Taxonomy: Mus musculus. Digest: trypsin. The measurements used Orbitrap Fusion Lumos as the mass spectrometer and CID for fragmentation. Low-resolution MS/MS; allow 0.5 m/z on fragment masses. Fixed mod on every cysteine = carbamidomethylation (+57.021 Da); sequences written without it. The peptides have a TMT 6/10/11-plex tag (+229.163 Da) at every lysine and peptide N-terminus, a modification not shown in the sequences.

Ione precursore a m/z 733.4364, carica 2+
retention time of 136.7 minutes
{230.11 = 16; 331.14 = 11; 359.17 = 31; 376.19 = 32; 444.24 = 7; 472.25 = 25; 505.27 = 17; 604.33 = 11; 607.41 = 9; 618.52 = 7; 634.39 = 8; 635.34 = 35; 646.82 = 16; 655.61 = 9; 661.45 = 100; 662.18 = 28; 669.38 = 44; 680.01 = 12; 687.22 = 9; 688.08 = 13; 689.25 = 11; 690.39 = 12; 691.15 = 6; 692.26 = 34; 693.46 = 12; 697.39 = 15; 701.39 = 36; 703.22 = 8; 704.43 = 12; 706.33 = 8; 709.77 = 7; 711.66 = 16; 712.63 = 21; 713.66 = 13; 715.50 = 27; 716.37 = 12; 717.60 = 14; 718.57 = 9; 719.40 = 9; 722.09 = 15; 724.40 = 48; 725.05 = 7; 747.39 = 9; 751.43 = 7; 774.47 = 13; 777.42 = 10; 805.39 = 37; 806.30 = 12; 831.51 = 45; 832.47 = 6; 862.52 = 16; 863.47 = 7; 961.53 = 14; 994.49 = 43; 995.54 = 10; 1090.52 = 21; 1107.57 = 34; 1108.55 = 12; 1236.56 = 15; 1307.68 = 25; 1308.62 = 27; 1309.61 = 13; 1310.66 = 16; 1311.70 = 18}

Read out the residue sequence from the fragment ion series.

Precursor record: m/z 733.4364 | charge 2+ | neutral mass 1464.858 Da.

Reading the y ions from the C-terminus, with water plus a proton (19.018) as the start:
y1 376.19: +357.17 = K(+229.16)
y2 505.27: +129.08 = E
y3 604.33: +99.06 = V
y4 661.45: +57.12 = G
y5 774.47: +113.02 = L/I
y6 831.51: +57.04 = G
y7 994.49: +162.98 = Y
y8 1107.57: +113.08 = L/I
MH+ minus the last y ion: 358.30 = E with the terminal +229.16

b-ion series, N-terminus onward, starting at 1.007 (a proton):
b1 359.17: +358.16 = E with the terminal +229.16
b2 472.25: +113.08 = L/I
b3 635.34: +163.09 = Y
b4 692.26: +56.92 = G
b5 805.39: +113.13 = L/I
b6 862.52: +57.13 = G
b7 961.53: +99.01 = V
b8 1090.52: +128.99 = E
The gap from the last b ion to the whole peptide (MH+, less water) is 357.33, which corresponds to K(+229.16)

ELYGIGVEK matches; calculated mass 1464.859 Da. The steps do not tell L from I, so the letters chosen there are not shown by the ladders.

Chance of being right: 0.99
What each peak is:
331.14 → a1
359.17 → b1
376.19 → y1
444.24 → a2
472.25 → b2
505.27 → y2
604.33 → y3
607.41 → a3
635.34 → b3
661.45 → y4
692.26 → b4
724.40 → precursor-H2O^2+
774.47 → y5
777.42 → a5
805.39 → b5
806.30 → b5 isotope
831.51 → y6
832.47 → y6 isotope
862.52 → b6
863.47 → b6 isotope
961.53 → b7
994.49 → y7
995.54 → y7 isotope
1090.52 → b8
1107.57 → y8
1108.55 → y8 isotope